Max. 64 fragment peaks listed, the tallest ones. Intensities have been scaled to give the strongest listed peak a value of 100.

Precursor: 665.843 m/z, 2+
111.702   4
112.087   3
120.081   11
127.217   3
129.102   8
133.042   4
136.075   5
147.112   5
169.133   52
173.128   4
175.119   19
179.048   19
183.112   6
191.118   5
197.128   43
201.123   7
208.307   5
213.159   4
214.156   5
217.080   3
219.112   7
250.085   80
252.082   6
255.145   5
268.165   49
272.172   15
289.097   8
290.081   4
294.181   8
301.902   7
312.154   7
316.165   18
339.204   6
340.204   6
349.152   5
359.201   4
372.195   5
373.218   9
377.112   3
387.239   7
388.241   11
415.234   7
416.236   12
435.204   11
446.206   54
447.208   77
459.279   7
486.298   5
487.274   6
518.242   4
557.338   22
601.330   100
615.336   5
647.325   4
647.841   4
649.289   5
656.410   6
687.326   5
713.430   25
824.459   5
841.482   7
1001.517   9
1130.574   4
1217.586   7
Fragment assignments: 112.09 [immonium R-17], 133.04 [immonium C(cam)], 173.13 [a2], 175.12 [y1], 183.11 [b2-18], 201.12 [b2], 255.15 [y2-17], 272.17 [y2], 312.15 [b3-18], 373.22 [y3], 486.30 [y4], 557.34 [y5], 656.41 [y6], 713.43 [y7], 824.46 [y8-17], 841.48 [y8], 1001.52 [y9], 1130.57 [y10], 1217.59 [y11]
Putative peptide: ISEC(+57.02)QGVALTPR
Estimated confidence: confident, 99%
PTMs: carbamidomethylation on C4
Matched intensity: 19%
Residues whose order the peaks leave open: none

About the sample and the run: Enzyme used for proteolysis: trypsin. Mass spectrometer: Q Exactive. Fragmentation method: HCD.